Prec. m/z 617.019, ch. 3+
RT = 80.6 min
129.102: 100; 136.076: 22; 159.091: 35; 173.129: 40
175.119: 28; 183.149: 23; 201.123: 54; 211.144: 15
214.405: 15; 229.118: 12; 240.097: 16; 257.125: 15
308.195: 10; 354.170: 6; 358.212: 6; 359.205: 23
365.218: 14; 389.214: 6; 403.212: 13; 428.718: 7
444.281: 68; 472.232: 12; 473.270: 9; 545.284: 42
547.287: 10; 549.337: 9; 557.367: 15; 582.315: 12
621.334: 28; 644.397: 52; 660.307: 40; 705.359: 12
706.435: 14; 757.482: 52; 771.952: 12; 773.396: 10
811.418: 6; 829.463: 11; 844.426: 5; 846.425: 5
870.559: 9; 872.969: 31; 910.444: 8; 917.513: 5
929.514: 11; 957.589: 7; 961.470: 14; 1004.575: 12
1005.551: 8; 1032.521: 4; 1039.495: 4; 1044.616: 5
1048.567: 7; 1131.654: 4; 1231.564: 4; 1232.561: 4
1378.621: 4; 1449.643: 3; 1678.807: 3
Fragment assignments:
mz,ion
444.28,y4
557.37,y5 +L
644.40,y6 +S
757.48,y7 +L
870.56,y8 +L
957.59,y9 +S
1044.62,y10 +S
1131.65,y11 +S
257.13,b2 +QQ
621.33,b6
129.10,y1-H2O
240.10,b2-NH3
547.29,b5-NH3
961.47,b10-H2O
308.20,internal PPL
365.22,internal PPLG
Suggested sequence: QQPPLGPSSSLLSLPSLK
Probability: 99%
Modifications: none
Molecular formula: C83H141N21O26
Calculated mass: 1848.0357 Da
Bonds covered: 10 of 17
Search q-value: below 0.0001
Source protein: TBC1 domain family member 10B (Tbc1d10b, Q8BHL3)
Residues the ladder does not order: P3-G6, P15-K18

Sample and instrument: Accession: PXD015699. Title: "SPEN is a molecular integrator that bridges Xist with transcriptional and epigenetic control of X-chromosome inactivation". Sample species: Mus musculus. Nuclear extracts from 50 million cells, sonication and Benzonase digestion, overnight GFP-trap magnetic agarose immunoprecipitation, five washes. Conditions of this sample: material: nuclear extract; extract: GFP-trap immunoprecipitate. Digestion of the proteins employed trypsin. Acquisition details: instrument Q Exactive HF-X, fragmentation HCD.